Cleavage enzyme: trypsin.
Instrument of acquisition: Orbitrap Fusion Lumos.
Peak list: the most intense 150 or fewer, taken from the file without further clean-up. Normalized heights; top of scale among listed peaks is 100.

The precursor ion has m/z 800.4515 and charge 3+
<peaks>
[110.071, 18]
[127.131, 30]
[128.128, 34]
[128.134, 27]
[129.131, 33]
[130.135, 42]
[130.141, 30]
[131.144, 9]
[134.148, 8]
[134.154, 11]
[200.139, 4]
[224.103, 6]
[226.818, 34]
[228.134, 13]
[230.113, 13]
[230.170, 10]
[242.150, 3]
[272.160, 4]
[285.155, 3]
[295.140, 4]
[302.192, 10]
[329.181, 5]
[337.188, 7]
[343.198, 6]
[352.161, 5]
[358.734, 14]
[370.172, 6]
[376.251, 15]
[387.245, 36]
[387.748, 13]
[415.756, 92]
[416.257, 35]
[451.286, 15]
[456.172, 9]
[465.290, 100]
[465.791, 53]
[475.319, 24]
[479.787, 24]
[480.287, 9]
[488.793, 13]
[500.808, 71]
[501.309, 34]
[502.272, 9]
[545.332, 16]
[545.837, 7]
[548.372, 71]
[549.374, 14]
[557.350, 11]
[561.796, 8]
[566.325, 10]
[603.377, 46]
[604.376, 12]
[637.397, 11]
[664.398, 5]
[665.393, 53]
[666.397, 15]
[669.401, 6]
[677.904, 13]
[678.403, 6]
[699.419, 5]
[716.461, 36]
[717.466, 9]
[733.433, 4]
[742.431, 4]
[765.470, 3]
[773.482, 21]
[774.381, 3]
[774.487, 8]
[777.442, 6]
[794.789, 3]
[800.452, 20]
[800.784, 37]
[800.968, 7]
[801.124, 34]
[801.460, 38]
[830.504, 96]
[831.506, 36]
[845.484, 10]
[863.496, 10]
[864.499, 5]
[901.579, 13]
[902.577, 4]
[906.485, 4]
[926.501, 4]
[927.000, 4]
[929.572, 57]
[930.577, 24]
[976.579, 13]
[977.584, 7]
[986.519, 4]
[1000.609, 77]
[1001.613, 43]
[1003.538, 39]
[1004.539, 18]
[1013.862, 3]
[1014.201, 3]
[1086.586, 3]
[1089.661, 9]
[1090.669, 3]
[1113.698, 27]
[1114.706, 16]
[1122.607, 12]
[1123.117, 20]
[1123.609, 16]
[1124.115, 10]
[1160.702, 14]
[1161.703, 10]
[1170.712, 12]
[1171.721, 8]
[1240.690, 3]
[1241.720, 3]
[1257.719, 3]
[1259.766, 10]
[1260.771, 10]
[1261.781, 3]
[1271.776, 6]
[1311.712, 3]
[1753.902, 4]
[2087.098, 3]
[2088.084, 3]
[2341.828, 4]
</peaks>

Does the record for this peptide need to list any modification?
Yes, it is modified: a TMTpro tag on the N-terminus and a TMTpro tag on K17.

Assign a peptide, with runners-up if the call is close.
[TMTpro]-GFGVPTLIAVHPENDPK[TMTpro] - 90%

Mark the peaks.
548.372 y2 | 777.442 y4 | 906.485 y5 | 1003.538 y6 | 502.272 y6(2+) | 566.325 b3 | 665.393 b4 | 863.496 b6 | 976.579 b7 | 1089.661 b8 | 1160.702 b9 | 1259.766 b10 | 926.501 b15(2+) | 986.519 y6-NH3 | 561.796 y7-H2O(2+) | 845.484 b6-H2O | 637.397 a4 | 794.789 p-NH3(3+) | 800.452 p(3+) | 456.172 internal PEND | 110.071 imm. H | 127.131 tag reporter | 128.128 tag reporter | 128.134 tag reporter | 129.131 tag reporter | 130.135 tag reporter | 130.141 tag reporter | 131.144 tag reporter | 134.148 tag reporter | 134.154 tag reporter | 549.374 y2 iso1 | 666.397 b4 iso1 | 800.784 p(3+) iso1 | 801.124 p(3+) iso2 | 801.460 p(3+) iso3 | 864.499 b6 iso1 | 927.000 b15(2+) iso1 | 977.584 b7 iso1 | 1004.539 y6 iso1 | 1090.669 b8 iso1 | 1161.703 b9 iso1 | 1260.771 b10 iso1 | 1261.781 b10 iso2